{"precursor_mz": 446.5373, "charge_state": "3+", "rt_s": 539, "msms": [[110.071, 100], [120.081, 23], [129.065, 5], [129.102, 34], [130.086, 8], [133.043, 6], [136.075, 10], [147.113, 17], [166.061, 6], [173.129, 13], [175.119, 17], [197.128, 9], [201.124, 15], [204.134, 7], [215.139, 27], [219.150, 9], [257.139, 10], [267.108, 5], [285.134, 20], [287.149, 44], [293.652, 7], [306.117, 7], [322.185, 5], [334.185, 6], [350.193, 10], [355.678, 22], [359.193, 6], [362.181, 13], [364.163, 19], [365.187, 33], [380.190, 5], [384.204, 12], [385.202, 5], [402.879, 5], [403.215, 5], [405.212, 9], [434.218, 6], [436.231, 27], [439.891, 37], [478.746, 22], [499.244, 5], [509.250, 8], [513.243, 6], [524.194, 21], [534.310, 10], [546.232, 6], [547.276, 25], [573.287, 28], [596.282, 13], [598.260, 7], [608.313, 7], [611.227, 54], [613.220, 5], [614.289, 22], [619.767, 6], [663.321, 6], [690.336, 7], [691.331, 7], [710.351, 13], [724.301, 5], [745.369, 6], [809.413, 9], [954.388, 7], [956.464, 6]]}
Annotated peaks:
147.113 y1
204.134 y2
364.163 y3
524.194 y4
611.227 y5
306.117 y5 2+
546.232 y9 2+
619.767 y10 2+
384.204 b3
513.243 b4
614.289 b5
129.102 y1-H2O
130.086 y1-NH3
596.282 b5-H2O
219.150 a2
110.071 immonium H
120.081 immonium F
133.043 immonium C(cam)
Proposed peptides:
1. VFHETLSC[Carbamidomethyl]C[Carbamidomethyl]GK [99%]
PTMs: carbamidomethylation on C8 and carbamidomethylation on C9 | Matched intensity: 40% | Neutral mass: 1336.590 Da | Residues the ladder does not order: none
Likely co-fragmented peptide: ELHFVHHNFR/3 at m/z 445.89, with y1 175.119, y2 322.185, b3 380.190, y3 436.231, y4 573.287, y5 710.351, y6 809.413

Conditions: Sample source (organism): Scophthalmus maximus. Experimental condition: material: liver lipid droplets; time: 48 hours post-injection; treatment: PBS injection (control). The sample was digested using trypsin. Mass spectrometer: Q Exactive HF. Fragmentation method: HCD.